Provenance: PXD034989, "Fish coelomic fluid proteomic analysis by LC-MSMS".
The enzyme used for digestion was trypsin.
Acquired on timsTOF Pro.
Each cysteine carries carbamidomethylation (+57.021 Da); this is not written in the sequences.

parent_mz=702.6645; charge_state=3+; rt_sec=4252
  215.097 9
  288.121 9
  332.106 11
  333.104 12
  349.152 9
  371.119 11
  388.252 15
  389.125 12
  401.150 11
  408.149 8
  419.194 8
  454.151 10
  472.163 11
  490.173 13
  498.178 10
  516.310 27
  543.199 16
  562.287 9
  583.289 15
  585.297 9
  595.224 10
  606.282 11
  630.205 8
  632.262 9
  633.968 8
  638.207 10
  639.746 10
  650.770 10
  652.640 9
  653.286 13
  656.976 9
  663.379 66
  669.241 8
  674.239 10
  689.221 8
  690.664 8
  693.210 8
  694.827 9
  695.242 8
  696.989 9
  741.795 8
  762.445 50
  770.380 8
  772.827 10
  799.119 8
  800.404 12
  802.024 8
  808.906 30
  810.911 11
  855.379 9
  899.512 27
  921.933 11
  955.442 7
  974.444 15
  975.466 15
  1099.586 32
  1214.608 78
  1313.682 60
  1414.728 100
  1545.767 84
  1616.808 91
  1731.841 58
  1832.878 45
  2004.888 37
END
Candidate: TGDTDAMTVDAEHVFQAGLK
Conf.: 0.99
Calculated monoisotopic mass: 2104.9735 Da; Error: -0.9 ppm; Intensity explained: 67%; Bonds covered: 14 of 19; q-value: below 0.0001; From protein: Serotransferrin (TF, Q8JHD1); Protein positions: 64-83
Annotation: 1414.728 y13; 1616.808 y15; 1545.767 y14; 1214.608 y11; 663.379 y6; 1313.682 y12; 1731.841 y16; 762.445 y7; 1832.878 y17; 1099.586 y10; 808.906 y15++; 516.310 y5; 899.512 y8; 543.199 b6-H2O; 974.444 y18++; 388.252 y4; 490.173 b5; 800.404 y15-NH3++; 332.106 internal-DTD; 472.163 b5-H2O; 674.239 b7-H2O; 696.989 parent-NH3+++